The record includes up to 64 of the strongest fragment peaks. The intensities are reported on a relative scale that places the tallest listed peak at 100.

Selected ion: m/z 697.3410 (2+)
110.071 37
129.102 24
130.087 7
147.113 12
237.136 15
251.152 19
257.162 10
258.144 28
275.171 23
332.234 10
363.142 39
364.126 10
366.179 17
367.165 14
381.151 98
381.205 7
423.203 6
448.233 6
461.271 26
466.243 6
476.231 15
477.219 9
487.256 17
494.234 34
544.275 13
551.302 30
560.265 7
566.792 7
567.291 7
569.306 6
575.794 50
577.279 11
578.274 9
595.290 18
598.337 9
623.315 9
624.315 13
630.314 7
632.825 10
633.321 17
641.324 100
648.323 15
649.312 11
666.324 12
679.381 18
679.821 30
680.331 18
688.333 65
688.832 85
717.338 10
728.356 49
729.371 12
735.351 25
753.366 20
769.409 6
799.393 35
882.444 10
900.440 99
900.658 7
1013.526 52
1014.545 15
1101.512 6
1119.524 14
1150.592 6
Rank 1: ENHLTASPGPDQK (confidence 99%)
Modified residues: none
Theoretical neutral mass: 1392.6634 Da
Intensity explained: 79%
Bond coverage: 11 of 12
From protein: Cordon-bleu WH2 repeat protein-like 1 (Cobll1, A0ABK0LX00)
Residues: 648-660
Order taken from the database: P10-D11
Peak identities: imm. H = 110.07, y1-H2O = 129.10, y1-NH3 = 130.09, y1 = 147.11, int(HL) = 251.15, y2-H2O = 257.16, y2-NH3 = 258.14, y2 = 275.17, b3-H2O = 363.14, b3-NH3 = 364.13, int(PGPD) = 367.17, b3 = 381.15, a4 = 466.24, b4-H2O = 476.23, b4-NH3 = 477.22, y4 = 487.26, b4 = 494.23, y5 = 544.28, b11^2 = 560.27, y11-H2O^2 = 566.79, y11-NH3^2 = 567.29, y11^2 = 575.79, b5-H2O = 577.28, b5 = 595.29, y6-H2O = 623.32, y12-NH3^2 = 624.32, y12^2 = 632.83, y6 = 641.32, b6 = 666.32, precursor-H2O^2 = 688.33, precursor-NH3^2 = 688.83, y7 = 728.36, b7-H2O = 735.35, b7 = 753.37, y8 = 799.39, y9-H2O = 882.44, y9 = 900.44, y10 = 1013.53, b11-H2O = 1101.51, b11 = 1119.52, y11 = 1150.59

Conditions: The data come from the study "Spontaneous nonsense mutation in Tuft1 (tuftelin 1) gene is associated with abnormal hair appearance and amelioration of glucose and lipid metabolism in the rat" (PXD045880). The sample was prepared from Rattus norvegicus. The study asks how a spontaneous nonsense mutation in the Tuft1 gene, found in the BXH6 recombinant inbred rat strain, affects glucose and lipid metabolism. Liver proteomes of four wild-type and four Tuft1 mutant BXH6 rats were compared by label-free DDA proteomics. Proteolysis was carried out with trypsin. Acquisition: HCD on Orbitrap Exploris 480.